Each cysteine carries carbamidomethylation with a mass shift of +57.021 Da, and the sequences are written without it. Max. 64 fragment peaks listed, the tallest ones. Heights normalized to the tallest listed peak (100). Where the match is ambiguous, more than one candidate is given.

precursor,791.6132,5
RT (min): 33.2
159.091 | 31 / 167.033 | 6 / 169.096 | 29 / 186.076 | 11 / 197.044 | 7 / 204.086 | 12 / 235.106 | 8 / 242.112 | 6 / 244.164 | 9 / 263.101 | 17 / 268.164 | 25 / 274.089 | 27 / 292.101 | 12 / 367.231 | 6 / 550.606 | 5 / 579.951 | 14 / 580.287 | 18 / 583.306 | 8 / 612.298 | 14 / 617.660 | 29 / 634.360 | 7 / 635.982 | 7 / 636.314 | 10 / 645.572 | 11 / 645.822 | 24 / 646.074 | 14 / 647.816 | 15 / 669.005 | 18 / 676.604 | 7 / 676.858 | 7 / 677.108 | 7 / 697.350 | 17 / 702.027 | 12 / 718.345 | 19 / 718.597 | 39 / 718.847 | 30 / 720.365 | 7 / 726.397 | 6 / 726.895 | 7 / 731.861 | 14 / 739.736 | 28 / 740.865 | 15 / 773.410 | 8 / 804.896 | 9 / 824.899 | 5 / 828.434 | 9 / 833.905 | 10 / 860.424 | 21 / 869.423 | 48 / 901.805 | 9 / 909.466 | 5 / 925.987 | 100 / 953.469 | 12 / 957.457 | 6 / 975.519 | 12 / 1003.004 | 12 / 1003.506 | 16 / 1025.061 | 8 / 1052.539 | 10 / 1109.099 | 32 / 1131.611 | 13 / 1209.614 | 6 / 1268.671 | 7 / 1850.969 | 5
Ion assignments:
1131.611  y10
1268.671  y11 +H
1850.969  y17
925.987  y17(2+)
617.660  y17(3+)
975.519  y18(2+) +V
1025.061  y19(2+) +V
1109.099  y21(2+) +PA
739.736  y21(3+)
612.298  b11(2+)
647.816  b12(2+) +A
697.350  b13(2+) +V
740.865  b14(2+) +S
833.905  b15(2+) +W
869.423  b16(2+) +A
579.951  b16(3+)
953.469  b18(2+) +PA
635.982  b18(3+)
1003.004  b19(2+) +V
669.005  b19(3+)
1052.539  b20(2+) +V
702.027  b20(3+)
731.861  b14-H2O(2+)
824.899  b15-H2O(2+)
860.424  b16-H2O(2+)
169.096  internal AP
242.112  internal PGS
268.164  internal PAV
367.231  internal PAVV
583.306  internal PGSLID
159.091  imm W
580.287  b16(3+) M+1
636.314  b18(3+) M+1
1003.506  b19(2+) M+1
Possible peptides: {"KINNAHTIGCNAVSWAPAVVPGSLIDHPSGQKPNYIK": "90%"}
PTMs: only the fixed ones; Chemical formula: C176H277N51O51S; Calculated mass: 3953.0370 Da; Mass error: -1.9 ppm; Explained intensity: 64%; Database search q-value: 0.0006; Order not fixed by the main ion series: K1-N11, P17-A18, P21-D26, P28-K37

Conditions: The digest was prepared with trypsin. Frag. method: HCD.